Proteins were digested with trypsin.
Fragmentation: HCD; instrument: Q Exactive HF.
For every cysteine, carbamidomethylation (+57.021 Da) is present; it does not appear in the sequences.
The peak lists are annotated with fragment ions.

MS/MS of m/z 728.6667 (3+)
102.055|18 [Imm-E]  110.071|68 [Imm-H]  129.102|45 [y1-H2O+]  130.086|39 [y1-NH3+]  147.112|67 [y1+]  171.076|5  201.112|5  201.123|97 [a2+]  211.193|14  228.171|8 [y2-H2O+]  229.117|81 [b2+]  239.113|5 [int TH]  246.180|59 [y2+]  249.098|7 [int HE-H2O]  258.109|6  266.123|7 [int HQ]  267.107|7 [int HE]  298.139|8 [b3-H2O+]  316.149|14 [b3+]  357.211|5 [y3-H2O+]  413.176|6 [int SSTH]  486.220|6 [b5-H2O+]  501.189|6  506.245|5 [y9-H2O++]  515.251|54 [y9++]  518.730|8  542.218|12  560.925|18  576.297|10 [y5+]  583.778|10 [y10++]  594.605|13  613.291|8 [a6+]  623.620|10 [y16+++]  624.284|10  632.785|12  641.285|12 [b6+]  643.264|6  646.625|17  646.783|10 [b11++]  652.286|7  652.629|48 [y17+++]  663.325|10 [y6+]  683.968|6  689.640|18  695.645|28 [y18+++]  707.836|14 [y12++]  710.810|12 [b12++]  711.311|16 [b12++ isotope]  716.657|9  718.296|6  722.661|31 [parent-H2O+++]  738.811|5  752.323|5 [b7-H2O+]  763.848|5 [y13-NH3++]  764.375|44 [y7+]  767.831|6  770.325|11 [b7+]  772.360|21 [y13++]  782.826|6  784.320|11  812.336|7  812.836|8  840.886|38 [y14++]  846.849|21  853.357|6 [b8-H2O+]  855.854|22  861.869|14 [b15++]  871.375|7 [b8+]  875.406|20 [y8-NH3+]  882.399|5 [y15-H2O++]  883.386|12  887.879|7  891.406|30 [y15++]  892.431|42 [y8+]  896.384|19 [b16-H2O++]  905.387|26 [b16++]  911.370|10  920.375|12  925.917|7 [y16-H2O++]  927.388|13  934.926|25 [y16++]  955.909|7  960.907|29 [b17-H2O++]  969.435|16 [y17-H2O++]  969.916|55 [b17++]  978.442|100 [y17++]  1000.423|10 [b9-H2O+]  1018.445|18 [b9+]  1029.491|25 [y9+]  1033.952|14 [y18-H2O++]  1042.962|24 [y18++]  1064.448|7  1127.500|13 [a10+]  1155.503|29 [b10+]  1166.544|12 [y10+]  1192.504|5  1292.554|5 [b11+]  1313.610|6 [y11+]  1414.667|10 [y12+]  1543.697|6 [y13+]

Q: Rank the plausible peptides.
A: VESSTHETFHHQTSNSEVK 99%